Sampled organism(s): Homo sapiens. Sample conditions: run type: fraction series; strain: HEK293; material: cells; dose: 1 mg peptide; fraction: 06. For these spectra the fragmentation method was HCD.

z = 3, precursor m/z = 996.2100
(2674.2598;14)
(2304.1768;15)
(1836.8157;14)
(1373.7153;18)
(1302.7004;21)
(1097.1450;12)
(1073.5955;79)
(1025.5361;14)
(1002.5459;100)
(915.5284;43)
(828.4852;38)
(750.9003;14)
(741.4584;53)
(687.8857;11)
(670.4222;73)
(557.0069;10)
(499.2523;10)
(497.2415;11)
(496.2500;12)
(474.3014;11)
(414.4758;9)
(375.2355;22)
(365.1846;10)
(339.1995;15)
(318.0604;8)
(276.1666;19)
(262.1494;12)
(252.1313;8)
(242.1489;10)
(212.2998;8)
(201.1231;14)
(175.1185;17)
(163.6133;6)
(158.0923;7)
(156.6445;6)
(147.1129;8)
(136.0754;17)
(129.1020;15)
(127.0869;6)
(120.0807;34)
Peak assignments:
175.1185	y1 +R
276.1666	y2 +T
375.2355	y3 +V
474.3014	y4 +V
670.4222	y6 +PV
741.4584	y7 +A
828.4852	y8 +S
915.5284	y9 +S
1002.5459	y10 +S
1073.5955	y11 +A
1302.7004	y13 +TQ
1373.7153	y14 +A
201.1231	b2 +SL
158.0923	y1-NH3
496.2500	b6-H2O
497.2415	b6-NH3
242.1489	int LQ
339.1995	int PLQ
136.0754	Imm-Y
Ranking:
1) SLAGNAYALTSPLQLLATQASSSAPVVVTR, probability 0.90
Mods: none
Formula: C131H220N36O43
Calculated mass: 2985.6135 Da
Precursor mass error: -1.8 ppm
Intensity explained: 70%
Cleavages seen: 13 of 29
Taxon: Homo sapiens
Observed mass: 2985.608 Da
Residues whose order the peaks leave open: S1-L2, A3-L16, T18-Q19, P25-V26